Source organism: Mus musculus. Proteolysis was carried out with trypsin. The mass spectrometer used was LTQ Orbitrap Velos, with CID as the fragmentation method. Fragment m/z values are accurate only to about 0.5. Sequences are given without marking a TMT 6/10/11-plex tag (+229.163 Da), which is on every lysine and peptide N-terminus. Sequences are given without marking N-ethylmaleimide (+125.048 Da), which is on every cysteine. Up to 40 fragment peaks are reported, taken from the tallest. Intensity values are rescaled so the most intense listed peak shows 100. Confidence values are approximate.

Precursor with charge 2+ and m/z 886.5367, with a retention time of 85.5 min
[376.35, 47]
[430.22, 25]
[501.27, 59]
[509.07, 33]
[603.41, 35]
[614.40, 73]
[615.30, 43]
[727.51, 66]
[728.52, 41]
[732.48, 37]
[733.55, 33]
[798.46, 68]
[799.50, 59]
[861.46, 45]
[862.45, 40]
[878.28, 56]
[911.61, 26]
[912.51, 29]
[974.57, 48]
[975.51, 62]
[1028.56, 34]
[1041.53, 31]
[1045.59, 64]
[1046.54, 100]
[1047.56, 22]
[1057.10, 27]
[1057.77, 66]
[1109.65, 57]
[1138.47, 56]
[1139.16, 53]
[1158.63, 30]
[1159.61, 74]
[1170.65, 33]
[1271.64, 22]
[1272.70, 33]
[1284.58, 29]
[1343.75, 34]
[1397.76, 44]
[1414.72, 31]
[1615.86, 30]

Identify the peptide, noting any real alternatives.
{"EAALLALEENIK": 0.99}

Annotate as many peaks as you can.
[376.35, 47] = y1
[430.22, 25] = b2
[501.27, 59] = b3
[509.07, 33] = ?
[603.41, 35] = y3
[614.40, 73] = b4
[615.30, 43] = ?
[727.51, 66] = b5
[728.52, 41] = ?
[732.48, 37] = y4
[733.55, 33] = ?
[798.46, 68] = b6
[799.50, 59] = ?
[861.46, 45] = y5
[862.45, 40] = ?
[878.28, 56] = ?
[911.61, 26] = b7
[912.51, 29] = ?
[974.57, 48] = y6
[975.51, 62] = ?
[1028.56, 34] = ?
[1041.53, 31] = ?
[1045.59, 64] = y7
[1046.54, 100] = ?
[1047.56, 22] = ?
[1057.10, 27] = ?
[1057.77, 66] = ?
[1109.65, 57] = ?
[1138.47, 56] = ?
[1139.16, 53] = ?
[1158.63, 30] = y8
[1159.61, 74] = ?
[1170.65, 33] = ?
[1271.64, 22] = y9
[1272.70, 33] = ?
[1284.58, 29] = ?
[1343.75, 34] = ?
[1397.76, 44] = ?
[1414.72, 31] = ?
[1615.86, 30] = ?

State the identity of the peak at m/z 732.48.
Peak m/z 732.48 -> y4: the last 4 residues (ENIK), charge 1+.